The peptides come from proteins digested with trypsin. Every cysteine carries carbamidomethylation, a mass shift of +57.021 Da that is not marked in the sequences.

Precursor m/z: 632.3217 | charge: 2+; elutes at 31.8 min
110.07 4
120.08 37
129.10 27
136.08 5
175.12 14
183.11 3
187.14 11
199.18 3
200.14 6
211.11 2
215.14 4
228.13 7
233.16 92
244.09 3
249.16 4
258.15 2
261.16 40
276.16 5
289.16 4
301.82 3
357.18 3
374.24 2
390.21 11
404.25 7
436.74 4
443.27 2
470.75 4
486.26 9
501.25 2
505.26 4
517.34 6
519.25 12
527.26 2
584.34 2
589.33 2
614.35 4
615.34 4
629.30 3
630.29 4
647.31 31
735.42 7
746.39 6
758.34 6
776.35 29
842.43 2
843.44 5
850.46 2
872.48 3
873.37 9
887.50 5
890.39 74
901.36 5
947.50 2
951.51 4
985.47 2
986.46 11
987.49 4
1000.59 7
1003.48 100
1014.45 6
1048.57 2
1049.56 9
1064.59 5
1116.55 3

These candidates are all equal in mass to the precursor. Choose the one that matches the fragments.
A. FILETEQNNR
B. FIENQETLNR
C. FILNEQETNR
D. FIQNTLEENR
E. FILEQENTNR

C. b and y ions matched to peaks: 7 for A, 6 for B, 11 for C, 5 for D and 8 for E.

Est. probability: 0.99
Annotation:
- 175.12: y1
- 289.16: y2
- 390.21: y3
- 519.25: y4
- 647.31: y5
- 776.35: y6
- 890.39: y7
- 1003.48: y8
- 1116.55: y9
- 261.16: b2
- 374.24: b3
- 501.25: y4-H2O
- 629.30: y5-H2O
- 630.29: y5-NH3
- 758.34: y6-H2O
- 873.37: y7-NH3
- 985.47: y8-H2O
- 986.46: y8-NH3
- 233.16: a2
- 200.14: LN-CO internal
- 228.13: LN internal
- 244.09: NE internal
- 357.18: LNE internal
- 120.08: imm F